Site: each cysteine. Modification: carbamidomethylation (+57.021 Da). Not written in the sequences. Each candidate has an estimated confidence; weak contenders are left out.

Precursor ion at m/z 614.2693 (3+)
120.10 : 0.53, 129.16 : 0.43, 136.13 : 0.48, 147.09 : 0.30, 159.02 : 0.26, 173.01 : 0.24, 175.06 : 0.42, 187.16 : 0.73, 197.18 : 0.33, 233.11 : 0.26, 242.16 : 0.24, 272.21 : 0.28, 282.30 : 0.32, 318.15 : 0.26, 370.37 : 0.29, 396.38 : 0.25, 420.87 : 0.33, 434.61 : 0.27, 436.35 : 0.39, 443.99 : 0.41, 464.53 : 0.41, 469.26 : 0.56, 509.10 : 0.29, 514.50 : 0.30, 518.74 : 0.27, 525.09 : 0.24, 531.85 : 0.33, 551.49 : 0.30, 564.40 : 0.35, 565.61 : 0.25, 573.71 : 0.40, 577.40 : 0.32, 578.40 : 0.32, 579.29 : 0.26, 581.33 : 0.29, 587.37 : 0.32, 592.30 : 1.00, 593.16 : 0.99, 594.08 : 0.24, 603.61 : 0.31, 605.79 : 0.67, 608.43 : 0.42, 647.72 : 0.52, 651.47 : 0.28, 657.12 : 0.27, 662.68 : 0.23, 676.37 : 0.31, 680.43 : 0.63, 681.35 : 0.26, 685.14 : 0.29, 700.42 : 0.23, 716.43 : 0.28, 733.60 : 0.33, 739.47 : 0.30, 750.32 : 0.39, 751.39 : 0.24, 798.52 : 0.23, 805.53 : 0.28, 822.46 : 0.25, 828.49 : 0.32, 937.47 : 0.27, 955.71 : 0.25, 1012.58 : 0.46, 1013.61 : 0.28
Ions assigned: {"175.06": "y1", "592.30": "y5", "739.47": "y6", "370.37": "y6^2", "443.99": "y7^2", "750.32": "y12^2", "436.35": "b11^3", "318.15": "y2-NH3", "937.47": "b8-H2O", "434.61": "b7^2 or y7-H2O^2", "120.10": "Imm-F"}
Rank 1: M[+15.9949]HGHELFSFM[+15.9949]GTVCR, probability 0.99
Modified residues: oxidation on M1 and oxidation on M10
Monoisotopic mass: 1839.7855 Da
Precursor mass error: +0.3 ppm
Bond coverage: 6 of 14
Protein's organism: Toxoplasma gondii

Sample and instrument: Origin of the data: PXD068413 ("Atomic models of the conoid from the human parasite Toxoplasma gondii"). Derived from Toxoplasma gondii. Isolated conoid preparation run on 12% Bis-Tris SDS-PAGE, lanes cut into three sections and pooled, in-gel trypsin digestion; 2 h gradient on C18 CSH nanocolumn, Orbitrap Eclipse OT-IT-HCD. The protease here was trypsin. The spectra were recorded on Orbitrap Eclipse. Fragment m/z values are accurate only to about 0.5.